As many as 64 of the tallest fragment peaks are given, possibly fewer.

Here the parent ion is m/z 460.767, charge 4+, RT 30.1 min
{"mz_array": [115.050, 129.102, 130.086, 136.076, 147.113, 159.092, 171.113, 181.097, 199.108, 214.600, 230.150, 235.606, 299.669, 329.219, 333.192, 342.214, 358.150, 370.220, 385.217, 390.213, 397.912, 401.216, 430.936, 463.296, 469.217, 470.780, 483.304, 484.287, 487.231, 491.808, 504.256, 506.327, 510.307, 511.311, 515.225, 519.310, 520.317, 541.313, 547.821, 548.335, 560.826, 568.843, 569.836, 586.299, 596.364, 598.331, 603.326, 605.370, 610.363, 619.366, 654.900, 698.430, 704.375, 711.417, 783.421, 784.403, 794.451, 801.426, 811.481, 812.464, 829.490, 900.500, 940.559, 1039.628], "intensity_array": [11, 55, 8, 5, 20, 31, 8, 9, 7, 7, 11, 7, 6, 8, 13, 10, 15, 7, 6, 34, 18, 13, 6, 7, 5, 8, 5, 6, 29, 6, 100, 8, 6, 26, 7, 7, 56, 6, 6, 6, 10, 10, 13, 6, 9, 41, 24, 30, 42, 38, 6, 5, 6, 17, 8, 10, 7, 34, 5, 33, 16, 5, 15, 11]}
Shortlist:
- GGVRLDLTKVPTVNGWK | very strong
Matched intensity: 79%
Bonds covered: 14 of 16
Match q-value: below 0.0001
Source protein: Phosphoribosylformylglycinamidine synthase subunit PurL (purL, B2UP02)
Position in protein: 707-723
Measured neutral mass: 1839.039 Da
Peaks accounted for: 147.113 y1, 333.192 y2, 390.213 y3, 504.256 y4, 603.326 y5, 704.375 y6, 801.426 y7, 401.216 y7²⁺, 900.500 y8, 115.050 b2, 370.220 b4, 483.304 b5, 598.331 b6, 299.669 b6²⁺, 711.417 b7, 812.464 b8, 940.559 b9, 470.780 b9²⁺, 1039.628 b10, 520.317 b10²⁺, 568.843 b11²⁺, 619.366 b12²⁺, 484.287 b14³⁺, 129.102 y1-H2O, 130.086 y1-NH3, 487.231 y4-NH3, 586.299 y5-NH3, 783.421 y7-H2O, 784.403 y7-NH3, 794.451 b8-H2O, 511.311 b10-H2O²⁺, 610.363 b12-H2O²⁺, 171.113 PT-CO internal, 181.097 PT-H2O internal, 199.108 PT internal, 230.150 TK internal, 329.219 TKV internal, 358.150 NGW internal, 385.217 RLD internal, 159.092 imm. W

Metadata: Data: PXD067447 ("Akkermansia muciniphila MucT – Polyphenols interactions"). Source organism: Akkermansia muciniphila ATCC BAA-835. Sample conditions: strain: MucT (ATCC BAA-835); material: cells; medium: basal medium; treatment: vehicle control; time: 12 h. Peptides were produced with trypsin as the protease. The spectra come from Orbitrap Exploris 480, and fragmentation was by HCD.